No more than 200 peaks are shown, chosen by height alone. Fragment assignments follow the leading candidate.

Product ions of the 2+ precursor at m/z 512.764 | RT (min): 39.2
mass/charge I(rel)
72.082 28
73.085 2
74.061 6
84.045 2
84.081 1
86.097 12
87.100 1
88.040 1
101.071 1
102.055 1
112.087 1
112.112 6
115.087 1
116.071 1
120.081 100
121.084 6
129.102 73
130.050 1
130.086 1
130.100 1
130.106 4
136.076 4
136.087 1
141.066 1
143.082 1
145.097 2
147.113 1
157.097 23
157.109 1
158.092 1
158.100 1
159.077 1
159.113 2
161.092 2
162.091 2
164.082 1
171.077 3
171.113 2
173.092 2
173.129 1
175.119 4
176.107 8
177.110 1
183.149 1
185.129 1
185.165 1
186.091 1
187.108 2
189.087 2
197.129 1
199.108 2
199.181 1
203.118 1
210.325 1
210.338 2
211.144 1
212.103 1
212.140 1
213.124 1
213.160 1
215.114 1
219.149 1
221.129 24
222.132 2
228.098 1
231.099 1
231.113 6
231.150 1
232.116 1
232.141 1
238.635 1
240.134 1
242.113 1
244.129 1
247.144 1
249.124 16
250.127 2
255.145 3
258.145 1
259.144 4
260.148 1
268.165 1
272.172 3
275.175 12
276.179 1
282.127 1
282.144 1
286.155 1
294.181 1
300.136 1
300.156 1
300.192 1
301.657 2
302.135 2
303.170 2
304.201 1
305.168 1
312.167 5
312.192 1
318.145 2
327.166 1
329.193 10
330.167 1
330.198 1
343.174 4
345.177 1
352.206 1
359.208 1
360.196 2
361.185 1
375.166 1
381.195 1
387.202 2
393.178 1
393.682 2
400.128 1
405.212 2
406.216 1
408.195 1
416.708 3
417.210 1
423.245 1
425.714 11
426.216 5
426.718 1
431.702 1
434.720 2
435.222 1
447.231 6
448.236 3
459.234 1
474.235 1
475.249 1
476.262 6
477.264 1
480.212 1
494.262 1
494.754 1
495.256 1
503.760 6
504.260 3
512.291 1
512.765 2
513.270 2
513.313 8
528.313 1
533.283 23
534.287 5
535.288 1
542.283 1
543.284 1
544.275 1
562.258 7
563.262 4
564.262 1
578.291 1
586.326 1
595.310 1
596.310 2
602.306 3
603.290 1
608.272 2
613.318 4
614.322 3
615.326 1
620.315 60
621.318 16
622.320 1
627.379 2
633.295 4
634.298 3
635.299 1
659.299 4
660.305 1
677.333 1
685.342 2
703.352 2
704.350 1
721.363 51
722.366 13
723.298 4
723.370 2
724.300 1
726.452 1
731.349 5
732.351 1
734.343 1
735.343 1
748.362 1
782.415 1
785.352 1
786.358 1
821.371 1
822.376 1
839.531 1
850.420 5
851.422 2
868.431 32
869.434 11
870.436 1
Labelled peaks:
m/z 175.119: y1 +R
m/z 272.172: y2 +P
m/z 329.193: y3 +G
m/z 476.262: y4 +F
m/z 533.283: y5 +G
m/z 620.315: y6 +S
m/z 721.363: y7 +T
m/z 361.185: y7²⁺
m/z 868.431: y8 +F
m/z 434.720: y8²⁺
m/z 157.097: b2 +GV
m/z 405.212: b4 +FT
m/z 157.109: y1-H2O
m/z 158.092: y1-NH3
m/z 255.145: y2-NH3
m/z 312.167: y3-NH3
m/z 459.234: y4-NH3
m/z 602.306: y6-H2O
m/z 603.290: y6-NH3
m/z 301.657: y6-H2O²⁺
m/z 703.352: y7-H2O
m/z 425.714: y8-H2O²⁺
m/z 475.249: y9-H2O²⁺
m/z 286.155: b3-H2O
m/z 387.202: b4-H2O
m/z 474.235: b5-H2O
m/z 735.343: b8-H2O
m/z 129.102: a2
m/z 503.760: precursor-H2O²⁺
m/z 512.765: precursor²⁺
m/z 161.092: int(TS-CO)
m/z 171.077: int(TS-H2O)
m/z 189.087: int(TS)
m/z 219.149: int(VF-CO)
m/z 221.129: int(FT-CO)
m/z 231.113: int(FT-H2O)
m/z 247.144: int(VF)
m/z 249.124: int(FT)
m/z 393.178: int(FTSG)
m/z 435.222: int(VFTS)
m/z 72.082: immonium V
m/z 74.061: immonium T
m/z 112.087: immonium R-NH3
m/z 120.081: immonium F
m/z 73.085: immonium V 13C
m/z 121.084: immonium F 13C
m/z 158.100: b2 13C
m/z 222.132: int(FT-CO) 13C
m/z 232.116: int(FT-H2O) 13C
m/z 250.127: int(FT) 13C
m/z 330.198: y3 13C
m/z 406.216: b4 13C
m/z 426.216: y8-H2O²⁺ 13C
m/z 426.718: y8-H2O²⁺ 13C2
m/z 477.264: y4 13C
m/z 504.260: precursor-H2O²⁺ 13C
m/z 513.270: precursor²⁺ 13C
m/z 534.287: y5 13C
m/z 535.288: y5 13C2
m/z 621.318: y6 13C
m/z 622.320: y6 13C2
m/z 704.350: y7-H2O 13C
m/z 722.366: y7 13C
m/z 723.370: y7 13C2
m/z 869.434: y8 13C
m/z 870.436: y8 13C2
Putative IDs:
  GVFTSGFGPR, 99%
Modified residues: none
Molecular formula: C47H69N13O13
Cleavages seen: 8 of 9
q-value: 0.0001
Source protein: Lipoprotein NlpD (nlpD, P74517)
Position in protein: 598-607
Protein's organism: Synechocystis sp.
Order not fixed by the main ion series: G1-V2
Likely co-fragmented peptide: SVIVVGPNLK, charge 2, m/z 513.32; its peaks: y1 147.113, b2 187.108, b3 300.192, y5 528.313, y6 627.379, y7 726.452, y8 839.531

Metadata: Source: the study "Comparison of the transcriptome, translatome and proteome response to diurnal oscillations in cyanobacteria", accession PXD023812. Sample origin: Synechocystis sp. PCC 6803 substr. GT-I. Enzymatic digestion was performed using trypsin. The fragmentation method was HCD, and the measurements were made on Q Exactive HF.